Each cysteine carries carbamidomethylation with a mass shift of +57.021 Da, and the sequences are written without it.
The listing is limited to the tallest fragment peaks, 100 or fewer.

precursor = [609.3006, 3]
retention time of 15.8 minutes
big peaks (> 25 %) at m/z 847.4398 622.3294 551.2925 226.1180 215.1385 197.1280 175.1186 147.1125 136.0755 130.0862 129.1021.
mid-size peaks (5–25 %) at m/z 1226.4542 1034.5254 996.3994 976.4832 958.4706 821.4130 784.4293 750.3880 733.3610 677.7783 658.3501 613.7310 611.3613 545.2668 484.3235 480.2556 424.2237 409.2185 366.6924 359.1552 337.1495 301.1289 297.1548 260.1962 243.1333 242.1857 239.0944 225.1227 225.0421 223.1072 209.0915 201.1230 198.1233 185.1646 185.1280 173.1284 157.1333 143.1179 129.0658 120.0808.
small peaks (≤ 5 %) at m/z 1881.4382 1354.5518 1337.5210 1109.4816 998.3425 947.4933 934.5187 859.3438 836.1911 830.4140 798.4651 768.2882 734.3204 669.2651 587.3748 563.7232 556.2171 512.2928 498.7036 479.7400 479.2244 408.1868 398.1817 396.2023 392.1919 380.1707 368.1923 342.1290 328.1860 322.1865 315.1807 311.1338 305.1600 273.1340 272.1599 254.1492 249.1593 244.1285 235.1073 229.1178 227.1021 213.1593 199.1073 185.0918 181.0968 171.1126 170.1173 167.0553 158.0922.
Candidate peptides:
- KDDHRDEDDIDLVIK - 99%
Modified residues: none
Monoisotopic mass: 1824.8854 Da
Precursor error: -3.0 ppm
Share of listed intensity explained: 25%
Bond coverage: 8 of 14
Protein's organism: Kuenenia stuttgartiensis
Observed mass: 1824.880 Da
Peaks accounted for: [(129.1021, "y1-H2O"), (130.0862, "y1-NH3"), (147.1125, "y1"), (226.1180, "b2-H2O"), (227.1021, "b2-NH3"), (242.1857, "y2-H2O"), (244.1285, "b2"), (260.1962, "y2"), (342.1290, "b3-NH3"), (359.1552, "b3"), (563.7232, "b9²⁺"), (587.3748, "y5"), (669.2651, "b11-NH3²⁺"), (677.7783, "b11²⁺"), (734.3204, "b12²⁺"), (798.4651, "y7-NH3"), (1337.5210, "b11-NH3"), (1354.5518, "b11")]
Likely interfering peptide: EIEPQAAASFR, charge 2, m/z 609.81; its peaks: y1 175.1186, b2 243.1333, y2 322.1865, y3 409.2185, y4 480.2556, y5 551.2925, y6 622.3294, y7 750.3880, y8 847.4398, y9 976.4832

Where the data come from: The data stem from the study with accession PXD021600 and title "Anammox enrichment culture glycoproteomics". Species listed for the study: Candidatus Kuenenia stuttgartensis and Candidatus Brocadia sapporoensis. Sample details: material: enrichment culture biomass. Peptides were produced with trypsin as the protease. The fragmentation method was HCD, and the measurements were made on Q Exactive.